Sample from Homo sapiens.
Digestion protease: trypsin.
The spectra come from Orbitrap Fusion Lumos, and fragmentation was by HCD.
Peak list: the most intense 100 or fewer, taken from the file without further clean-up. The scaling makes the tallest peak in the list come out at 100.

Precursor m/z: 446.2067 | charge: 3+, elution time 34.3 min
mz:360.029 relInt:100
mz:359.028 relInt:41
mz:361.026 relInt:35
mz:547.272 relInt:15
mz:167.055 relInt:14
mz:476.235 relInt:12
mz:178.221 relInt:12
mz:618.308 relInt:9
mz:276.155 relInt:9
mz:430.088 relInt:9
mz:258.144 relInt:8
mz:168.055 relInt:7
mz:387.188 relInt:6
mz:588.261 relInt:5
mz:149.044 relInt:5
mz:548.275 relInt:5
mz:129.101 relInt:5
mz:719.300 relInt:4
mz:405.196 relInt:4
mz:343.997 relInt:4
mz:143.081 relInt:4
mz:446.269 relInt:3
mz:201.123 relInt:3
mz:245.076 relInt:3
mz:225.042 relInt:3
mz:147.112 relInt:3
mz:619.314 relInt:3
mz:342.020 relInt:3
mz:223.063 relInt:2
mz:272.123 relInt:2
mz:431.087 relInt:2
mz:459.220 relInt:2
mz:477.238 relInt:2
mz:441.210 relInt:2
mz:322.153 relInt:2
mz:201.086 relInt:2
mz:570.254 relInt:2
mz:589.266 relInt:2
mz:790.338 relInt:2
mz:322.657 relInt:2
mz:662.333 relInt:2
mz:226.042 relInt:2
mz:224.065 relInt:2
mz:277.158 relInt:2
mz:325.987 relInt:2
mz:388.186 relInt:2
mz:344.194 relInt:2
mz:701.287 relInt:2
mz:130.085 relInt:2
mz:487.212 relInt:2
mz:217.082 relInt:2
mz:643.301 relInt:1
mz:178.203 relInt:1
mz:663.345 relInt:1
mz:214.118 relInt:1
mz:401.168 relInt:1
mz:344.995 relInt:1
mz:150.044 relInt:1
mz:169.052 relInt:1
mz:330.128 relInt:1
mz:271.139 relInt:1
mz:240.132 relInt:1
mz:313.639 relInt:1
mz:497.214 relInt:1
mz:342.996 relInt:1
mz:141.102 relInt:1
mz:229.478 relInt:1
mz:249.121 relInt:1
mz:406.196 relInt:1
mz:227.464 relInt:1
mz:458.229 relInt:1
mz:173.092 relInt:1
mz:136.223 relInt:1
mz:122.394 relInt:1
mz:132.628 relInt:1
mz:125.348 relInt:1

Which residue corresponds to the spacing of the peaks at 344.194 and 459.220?
That is a gap of 115.026, so it matches aspartate (D) (residue mass 115.027).

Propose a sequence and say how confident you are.
TK[+114.0429]DEMAAAEEK
P(correct): 0.99
Lower-ranked matches: n/a

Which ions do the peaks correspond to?
y1 = 147.112; y2 = 276.155; y3 = 405.196; y4 = 476.235; y5 = 547.272; y6 = 618.308; y9^2 = 497.214; b2 = 344.194; b3 = 459.220; b4 = 588.261; b5 = 719.300; b6 = 790.338; y1-H2O = 129.101; y1-NH3 = 130.085; y2-H2O = 258.144; y3-H2O = 387.188; y4-H2O = 458.229; b3-H2O = 441.210; b4-H2O = 570.254; b5-H2O = 701.287; internal AAA = 214.118; internal AAE = 272.123; internal AEE = 330.128; internal AAEE = 401.168; internal K[+114.0429]DE = 487.212; y2 13C = 277.158; y3 13C = 406.196; y4 13C = 477.238; y5 13C = 548.275; b4 13C = 589.266; y6 13C = 619.314

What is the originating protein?
E3 ubiquitin-protein ligase RNF213 (RNF213, Q63HN8), residues 317 to 327.

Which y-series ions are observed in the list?
y1, y2, y3, y4, y5, y6 and y9.

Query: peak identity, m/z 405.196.
The ion y3 gives the peak at m/z 405.196; it corresponds to the last 3 residues (EEK), charge 1+.

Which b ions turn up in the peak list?
b2, b3, b4, b5 and b6.